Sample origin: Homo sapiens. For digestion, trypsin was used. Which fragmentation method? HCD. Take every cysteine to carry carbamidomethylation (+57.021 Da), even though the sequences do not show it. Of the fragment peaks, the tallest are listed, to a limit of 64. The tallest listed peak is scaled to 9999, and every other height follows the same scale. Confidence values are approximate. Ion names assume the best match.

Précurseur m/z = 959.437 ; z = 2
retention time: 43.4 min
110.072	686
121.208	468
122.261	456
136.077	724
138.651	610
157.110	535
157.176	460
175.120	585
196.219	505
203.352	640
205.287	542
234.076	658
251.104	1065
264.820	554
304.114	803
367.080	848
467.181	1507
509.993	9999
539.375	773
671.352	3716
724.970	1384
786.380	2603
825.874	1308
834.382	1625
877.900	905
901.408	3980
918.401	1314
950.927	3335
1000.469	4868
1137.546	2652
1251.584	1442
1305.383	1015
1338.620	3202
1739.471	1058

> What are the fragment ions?
175.12: y1 | 671.35: y5 | 786.38: y6 | 901.41: y7 | 1000.47: y8 | 1137.55: y9 | 1251.58: y10 | 1338.62: y11 | 834.38: y14++ | 877.90: y15++ | 251.10: b2 | 467.18: b4 | 918.40: b8 | 157.11: y1-H2O | 825.87: y14-NH3++ | 950.93: precursor-NH3++ | 304.11: int STN[Deamidated] | 110.07: imm H | 136.08: imm Y

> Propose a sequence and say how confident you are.
YSTN[Deamidated]LSNHVDDFTTFR 0.99

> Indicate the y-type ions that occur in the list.
y1, y5, y6, y7, y8, y9, y10, y11, y14 and y15.

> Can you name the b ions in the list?
b2, b4 and b8.